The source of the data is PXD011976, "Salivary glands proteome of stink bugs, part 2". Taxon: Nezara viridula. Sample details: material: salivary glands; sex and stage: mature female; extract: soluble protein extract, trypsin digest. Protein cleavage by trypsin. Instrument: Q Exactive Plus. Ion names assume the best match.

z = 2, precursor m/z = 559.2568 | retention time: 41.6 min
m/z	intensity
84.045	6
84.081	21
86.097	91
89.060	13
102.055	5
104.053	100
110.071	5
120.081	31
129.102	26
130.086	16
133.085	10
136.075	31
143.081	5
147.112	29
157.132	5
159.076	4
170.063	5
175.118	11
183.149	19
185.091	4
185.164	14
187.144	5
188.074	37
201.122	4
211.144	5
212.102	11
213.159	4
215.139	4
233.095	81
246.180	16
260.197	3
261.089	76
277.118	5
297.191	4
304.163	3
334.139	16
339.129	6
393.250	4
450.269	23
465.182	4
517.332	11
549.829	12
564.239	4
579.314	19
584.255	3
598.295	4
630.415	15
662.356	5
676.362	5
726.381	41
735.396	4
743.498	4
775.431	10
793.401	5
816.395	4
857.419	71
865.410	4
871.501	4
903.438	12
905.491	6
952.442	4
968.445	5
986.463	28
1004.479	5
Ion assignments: y1 +K 147.112, y2 +V 246.180, y3 +F 393.250, y4 +G 450.269, y5 +E 579.314, y6 +F 726.381, y7 +M 857.419, y8 +E 986.463, b2 +ME 261.089, y1-H2O 129.102, y1-NH3 130.086, y8-H2O 968.445, a2 233.095, int FE 277.118, int GFV 304.163, int FEG 334.139, int MFEG 465.182, immonium E-H2O 84.045, immonium K-NH3 84.081, immonium E 102.055, immonium M 104.053, immonium F 120.081
Top hit: MEMFEGFVK [almost certain, 99%]
Mods: none
Molecular formula: C51H76N10O14S2
Precursor error: +0.6 ppm
Intensity explained: 60%
Protein: Sorting nexin (NEZAVI_LOCUS6031, A0A9P0MD89)
Protein positions: 176-184
Neutral mass: 1116.499 Da
Residues the ladder does not order: none